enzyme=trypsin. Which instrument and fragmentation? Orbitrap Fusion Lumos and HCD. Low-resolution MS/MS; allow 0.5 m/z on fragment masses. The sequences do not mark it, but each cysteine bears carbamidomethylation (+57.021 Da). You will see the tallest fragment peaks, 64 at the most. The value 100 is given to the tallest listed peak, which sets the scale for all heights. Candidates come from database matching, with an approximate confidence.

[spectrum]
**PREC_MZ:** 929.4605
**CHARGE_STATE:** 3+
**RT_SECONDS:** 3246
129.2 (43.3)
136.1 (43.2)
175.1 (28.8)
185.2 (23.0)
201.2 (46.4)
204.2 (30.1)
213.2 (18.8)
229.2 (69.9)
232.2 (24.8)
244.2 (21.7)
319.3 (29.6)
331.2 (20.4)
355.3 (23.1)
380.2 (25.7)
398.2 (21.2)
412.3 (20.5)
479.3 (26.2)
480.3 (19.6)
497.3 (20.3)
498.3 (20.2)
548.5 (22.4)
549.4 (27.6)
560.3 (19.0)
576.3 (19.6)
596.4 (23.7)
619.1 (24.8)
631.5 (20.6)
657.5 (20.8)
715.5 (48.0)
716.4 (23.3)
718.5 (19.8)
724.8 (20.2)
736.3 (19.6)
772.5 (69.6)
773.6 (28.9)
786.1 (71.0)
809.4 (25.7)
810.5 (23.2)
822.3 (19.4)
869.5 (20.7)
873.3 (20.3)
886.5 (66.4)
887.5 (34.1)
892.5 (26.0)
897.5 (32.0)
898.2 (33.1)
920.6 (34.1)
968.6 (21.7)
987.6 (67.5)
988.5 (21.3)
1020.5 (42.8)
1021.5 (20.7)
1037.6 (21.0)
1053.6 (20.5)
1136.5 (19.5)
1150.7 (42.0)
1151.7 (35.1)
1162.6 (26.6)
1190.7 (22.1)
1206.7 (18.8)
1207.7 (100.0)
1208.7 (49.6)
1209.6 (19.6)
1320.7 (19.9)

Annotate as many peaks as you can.
136.1  imm Y
175.1  y1
201.2  a2
229.2  b2
232.2  y2
331.2  y3
715.5  y7
716.4  y7+i
772.5  y8
773.6  y8+i
869.5  y9-NH3
886.5  y9
887.5  y9+i
987.6  y10
988.5  y10+i
1020.5  b9
1136.5  y21(2+)
1150.7  y11
1151.7  y11+i
1190.7  y12-NH3
1207.7  y12
1208.7  y12+i
1320.7  y13

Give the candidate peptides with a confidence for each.
1. VEISSNDKM[+15.9949]PFTTLGYTNGPSSIVGR [99%]